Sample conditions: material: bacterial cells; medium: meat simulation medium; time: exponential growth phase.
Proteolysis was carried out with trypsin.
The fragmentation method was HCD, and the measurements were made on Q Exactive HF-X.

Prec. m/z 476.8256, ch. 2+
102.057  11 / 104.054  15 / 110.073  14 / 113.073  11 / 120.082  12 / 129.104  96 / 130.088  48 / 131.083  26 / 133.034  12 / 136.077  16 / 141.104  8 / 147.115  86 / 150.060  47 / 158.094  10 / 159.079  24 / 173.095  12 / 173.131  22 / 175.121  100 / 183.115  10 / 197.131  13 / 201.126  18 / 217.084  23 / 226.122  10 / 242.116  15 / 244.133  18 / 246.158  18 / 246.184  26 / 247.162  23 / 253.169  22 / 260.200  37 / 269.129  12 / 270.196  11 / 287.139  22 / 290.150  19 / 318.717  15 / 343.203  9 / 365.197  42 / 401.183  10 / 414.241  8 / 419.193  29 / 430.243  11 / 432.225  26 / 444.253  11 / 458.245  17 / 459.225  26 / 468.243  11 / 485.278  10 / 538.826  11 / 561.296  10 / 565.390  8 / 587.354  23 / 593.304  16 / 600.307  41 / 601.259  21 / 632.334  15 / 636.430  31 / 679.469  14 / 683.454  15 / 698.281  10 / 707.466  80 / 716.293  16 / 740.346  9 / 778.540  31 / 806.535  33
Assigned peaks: 129.104 y1-H2O, 130.088 y1-NH3, 147.115 y1, 246.184 y2, 253.169 b2-NH3, 270.196 b2, 318.717 b6^2, 565.390 b5, 636.430 b6, 679.469 a7, 683.454 y7, 707.466 b7, 778.540 a8, 806.535 b8
Top hit: IRPVVAAVK (confidence 98%)
Calculated mass: 951.6229 Da
Precursor error: +14.4 ppm
Backbone bonds with an ion: 5 of 8
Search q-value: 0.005
Cleavage: one end was not made by the enzyme
Residues the ladder does not order: I1-R2, P3-V5